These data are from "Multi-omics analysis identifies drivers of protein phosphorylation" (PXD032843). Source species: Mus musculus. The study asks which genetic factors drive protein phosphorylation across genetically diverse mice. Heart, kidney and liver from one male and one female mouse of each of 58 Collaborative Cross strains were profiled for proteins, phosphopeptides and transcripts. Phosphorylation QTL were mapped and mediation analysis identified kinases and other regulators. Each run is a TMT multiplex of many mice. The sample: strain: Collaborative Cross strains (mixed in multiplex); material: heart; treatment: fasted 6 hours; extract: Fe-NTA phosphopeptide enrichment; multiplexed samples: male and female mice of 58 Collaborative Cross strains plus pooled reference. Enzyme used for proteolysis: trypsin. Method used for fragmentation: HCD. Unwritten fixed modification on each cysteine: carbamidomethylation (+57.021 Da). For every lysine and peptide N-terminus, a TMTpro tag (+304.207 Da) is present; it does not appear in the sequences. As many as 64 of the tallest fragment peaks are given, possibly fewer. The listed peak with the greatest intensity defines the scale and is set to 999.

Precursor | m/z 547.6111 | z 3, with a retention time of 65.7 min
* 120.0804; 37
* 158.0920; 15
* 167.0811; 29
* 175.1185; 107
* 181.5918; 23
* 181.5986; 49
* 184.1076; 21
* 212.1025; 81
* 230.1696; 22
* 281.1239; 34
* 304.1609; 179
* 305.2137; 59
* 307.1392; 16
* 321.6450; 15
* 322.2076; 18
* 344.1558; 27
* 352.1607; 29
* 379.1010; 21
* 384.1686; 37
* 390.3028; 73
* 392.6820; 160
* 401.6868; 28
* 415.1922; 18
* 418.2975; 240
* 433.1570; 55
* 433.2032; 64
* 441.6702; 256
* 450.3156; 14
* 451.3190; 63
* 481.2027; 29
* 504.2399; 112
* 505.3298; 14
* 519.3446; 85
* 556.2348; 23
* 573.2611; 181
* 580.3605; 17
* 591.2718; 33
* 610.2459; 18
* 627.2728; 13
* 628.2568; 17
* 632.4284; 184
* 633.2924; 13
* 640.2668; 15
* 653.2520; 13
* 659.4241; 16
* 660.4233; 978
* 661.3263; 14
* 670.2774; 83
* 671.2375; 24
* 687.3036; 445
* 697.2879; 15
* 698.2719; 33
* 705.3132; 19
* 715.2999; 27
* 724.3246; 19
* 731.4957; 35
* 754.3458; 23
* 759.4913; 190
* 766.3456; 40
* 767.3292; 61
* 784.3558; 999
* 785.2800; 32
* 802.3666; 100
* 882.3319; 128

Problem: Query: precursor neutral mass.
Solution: Computed: 1639.811 Da. Method: (m/z − 1.00728) × 3.

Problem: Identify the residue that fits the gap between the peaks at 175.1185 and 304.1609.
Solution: The peaks are 129.0424 apart, matching glutamate (E) with residue mass 129.0426.

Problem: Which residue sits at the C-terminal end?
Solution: Arginine, symbol R.

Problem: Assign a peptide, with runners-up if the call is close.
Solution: LEIVPNS[Phospho]AEER 99%

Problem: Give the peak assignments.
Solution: 175.1185: y1 +R; 304.1609: y2 +E; 433.2032: y3 +E; 504.2399: y4 +A; 671.2375: y5 +S[Phospho]; 785.2800: y6 +N; 882.3319: y7 +P; 441.6702: y7^2; 418.2975: b1 +L; 660.4233: b3 +EI; 759.4913: b4 +V; 158.0920: y1-NH3; 415.1922: y3-H2O; 573.2611: y5-H3PO4; 687.3036: y6-H3PO4; 344.1558: y6-H3PO4^2; 784.3558: y7-H3PO4; 392.6820: y7-H3PO4^2; 433.1570: y7-NH3^2; 390.3028: a1; 519.3446: a2; 632.4284: a3; 731.4957: a4; 184.1076: internal PN-CO; 212.1025: internal PN; 379.1010: internal PNS[Phospho]; 305.2137: whole tag